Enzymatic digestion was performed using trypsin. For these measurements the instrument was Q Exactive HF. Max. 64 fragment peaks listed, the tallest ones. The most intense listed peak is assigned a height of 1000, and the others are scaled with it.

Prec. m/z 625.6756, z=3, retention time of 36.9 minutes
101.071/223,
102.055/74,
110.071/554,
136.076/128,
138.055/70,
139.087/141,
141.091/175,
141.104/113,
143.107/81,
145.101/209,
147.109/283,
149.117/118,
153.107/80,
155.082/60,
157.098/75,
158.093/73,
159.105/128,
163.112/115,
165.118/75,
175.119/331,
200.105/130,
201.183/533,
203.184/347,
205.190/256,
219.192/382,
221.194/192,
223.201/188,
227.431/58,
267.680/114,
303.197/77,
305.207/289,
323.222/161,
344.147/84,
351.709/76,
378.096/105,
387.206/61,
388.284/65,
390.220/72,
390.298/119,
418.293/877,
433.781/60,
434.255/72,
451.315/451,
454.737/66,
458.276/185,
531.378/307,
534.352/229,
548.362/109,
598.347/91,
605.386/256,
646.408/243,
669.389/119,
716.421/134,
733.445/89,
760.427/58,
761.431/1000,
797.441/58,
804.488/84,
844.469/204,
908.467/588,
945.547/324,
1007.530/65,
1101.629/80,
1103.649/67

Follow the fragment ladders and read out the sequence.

The precursor is at m/z 625.6756, its charge is 3+, and its neutral mass is 1874.005 Da.

Take water plus a proton (19.018) as the start and read the y series from the C-terminus:
y1 451.315: +432.297 = K(+304.21)
y2 598.347: +147.032 = M(+15.99)
y3 669.389: +71.042 = A
y4 797.441: +128.052 = Q
Intact peptide (MH+) less the final y ion: 1077.57 = a gap that this step does not resolve

b ladder, starting at 1.007 for a proton, read from the N-terminus:
b1 418.293: +417.286 = L/I with the terminal +304.21
b2 531.378: +113.085 = L/I
b3 646.408: +115.030 = D
b4 761.431: +115.023 = D
b5 908.467: +147.036 = M(+15.99)
b6 1007.530: +99.063 = V

Given the precursor mass, the b ion at 1007.530 and the y ion at 797.441 break bonds that are 71.05 apart: A

So the match is [iTRAQ8plex]-LIDDM[Oxidation]VAQAM[Oxidation]K[iTRAQ8plex], and its mass works out to 1874.010 Da. The ladders do not distinguish L from I.

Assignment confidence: 0.99
Annotated peaks: immonium Q at 101.071 | internal-DDM[Oxidation] at 378.096 | a1 at 390.298 | b1 at 418.293 | y1 at 451.315 | b2 at 531.378 | y2-CH4SO at 534.352 | y2 at 598.347 | y3-CH4SO at 605.386 | b3 at 646.408 | y3 at 669.389 | y4-CH4SO at 733.445 | b4 at 761.431 | y4 at 797.441 | y5-CH4SO at 804.488 | b5-CH4SO at 844.469 | b5 at 908.467 | b6 at 1007.530